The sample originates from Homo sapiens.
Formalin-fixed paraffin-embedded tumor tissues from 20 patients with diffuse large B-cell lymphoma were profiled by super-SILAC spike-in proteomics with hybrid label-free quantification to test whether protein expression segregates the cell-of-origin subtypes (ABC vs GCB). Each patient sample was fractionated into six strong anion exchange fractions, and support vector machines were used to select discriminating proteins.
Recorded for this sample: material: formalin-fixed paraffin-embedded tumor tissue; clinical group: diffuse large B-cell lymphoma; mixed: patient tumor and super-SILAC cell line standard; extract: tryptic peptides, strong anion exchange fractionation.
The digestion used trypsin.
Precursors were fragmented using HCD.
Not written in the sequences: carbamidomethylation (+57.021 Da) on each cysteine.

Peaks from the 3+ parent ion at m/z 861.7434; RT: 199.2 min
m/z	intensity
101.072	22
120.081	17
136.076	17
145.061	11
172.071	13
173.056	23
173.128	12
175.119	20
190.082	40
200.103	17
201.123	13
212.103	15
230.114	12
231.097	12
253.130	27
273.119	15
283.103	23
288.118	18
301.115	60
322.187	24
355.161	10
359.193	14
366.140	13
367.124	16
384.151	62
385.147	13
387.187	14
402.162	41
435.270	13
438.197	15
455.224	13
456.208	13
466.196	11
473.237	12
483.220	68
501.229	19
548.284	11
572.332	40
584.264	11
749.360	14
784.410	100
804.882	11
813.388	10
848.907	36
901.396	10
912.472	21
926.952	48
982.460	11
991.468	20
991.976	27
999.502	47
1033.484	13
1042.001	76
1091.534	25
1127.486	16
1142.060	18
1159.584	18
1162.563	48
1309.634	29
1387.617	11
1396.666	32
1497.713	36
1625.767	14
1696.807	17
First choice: N[+0.9840]GQTVTEGVAQTSFYSQPDHLFR (high); NGQ[+0.9840]TVTEGVAQTSFYSQPDHLFR (very low)
Same sequence; the site is what is uncertain.
Modified residues: deamidation on N1
Molecular formula: C113H167N31O39
Mass error: +1.8 ppm
Source protein: HLA class II histocompatibility antigen, DO alpha chain (HLA-DOA, P06340)
Protein's organism: Homo sapiens
Order not fixed by the main ion series: N1-G2, G8-V9, P18-D19
Peaks accounted for under the best match:
* 101.072 = imm(Q)
* 120.081 = imm(F)
* 136.076 = imm(Y)
* 145.061 = a2
* 173.056 = b2
* 173.128 = int. TV-CO
* 175.119 = y1
* 200.103 = int. AQ
* 201.123 = int. TV
* 212.103 = int. QT-H2O
* 230.114 = int. QT
* 231.097 = int. TE
* 273.119 = a3
* 283.103 = b3-H2O
* 288.118 = int. TEG
* 301.115 = b3
* 322.187 = y2
* 384.151 = b4-H2O
* 387.187 = int. VTEG
* 402.162 = b4
* 435.270 = y3
* 473.237 = a5
* 483.220 = b5-H2O
* 501.229 = b5
* 572.332 = y4
* 584.264 = b6-H2O
* 749.360 = y12^2
* 784.410 = y6
* 804.882 = y13-NH3^2
* 813.388 = y13^2
* 848.907 = y14^2
* 912.472 = y7
* 926.952 = y16^2
* 991.468 = y17^2
* 991.976 = y17^2 13C
* 999.502 = y8
* 1033.484 = y18-NH3^2
* 1042.001 = y18^2
* 1091.534 = y19^2
* 1142.060 = y20^2
* 1162.563 = y9
* 1309.634 = y10
* 1396.666 = y11
* 1497.713 = y12
* 1625.767 = y13
* 1696.807 = y14